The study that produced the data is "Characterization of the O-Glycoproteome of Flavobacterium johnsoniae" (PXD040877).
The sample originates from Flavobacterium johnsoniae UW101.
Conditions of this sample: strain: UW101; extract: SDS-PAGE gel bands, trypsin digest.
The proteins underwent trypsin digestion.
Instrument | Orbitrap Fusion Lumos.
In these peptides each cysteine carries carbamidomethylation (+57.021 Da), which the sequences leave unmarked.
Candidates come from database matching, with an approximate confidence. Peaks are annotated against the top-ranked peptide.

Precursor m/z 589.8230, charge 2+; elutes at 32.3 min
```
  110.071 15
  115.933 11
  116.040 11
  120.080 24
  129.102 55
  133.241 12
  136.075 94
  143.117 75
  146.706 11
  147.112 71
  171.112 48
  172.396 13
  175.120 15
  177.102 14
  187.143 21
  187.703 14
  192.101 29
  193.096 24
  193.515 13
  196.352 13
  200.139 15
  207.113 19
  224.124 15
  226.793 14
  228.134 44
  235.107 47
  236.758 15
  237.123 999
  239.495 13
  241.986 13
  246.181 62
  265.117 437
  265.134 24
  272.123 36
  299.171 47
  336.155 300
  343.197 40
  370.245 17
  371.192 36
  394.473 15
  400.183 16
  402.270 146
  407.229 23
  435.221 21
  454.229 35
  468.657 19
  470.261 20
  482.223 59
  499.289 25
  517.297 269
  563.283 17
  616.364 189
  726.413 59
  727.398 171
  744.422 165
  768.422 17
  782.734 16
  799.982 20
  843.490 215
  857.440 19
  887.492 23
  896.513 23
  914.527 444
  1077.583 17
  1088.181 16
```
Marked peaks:
ion	m/z
y1	147.112
y2	246.181
y4	402.270
y5	517.297
y6	616.364
y7	744.422
y8	843.490
y9	914.527
y10	1077.583
b2	265.117
b3	336.155
b4	435.221
b5	563.283
y1-H2O	129.102
y7-NH3	727.398
a2	237.123
a4	407.229
internal AV-CO	143.117
internal AV	171.112
internal VQ-CO	200.139
internal YA-CO	207.113
internal VQ	228.134
internal YA	235.107
internal VN(+0.98)G	272.123
internal AVQ	299.171
internal VN(+0.98)GV	371.192
internal QVN(+0.98)G	400.183
imm(Y)	136.075
Proposed peptides: {"TYAVQVN(+0.98)GVVK": "confident, 99%"}
Modified residues: deamidation on N7
Elemental formula: C53H87N13O17
Monoisotopic mass: 1177.6343 Da
Error: -2.4 ppm
Matched intensity: 84%
From protein: Uncharacterized protein (Fjoh_4774, A5FAJ4)
Protein positions: 178-188
Protein's organism: Flavobacterium johnsoniae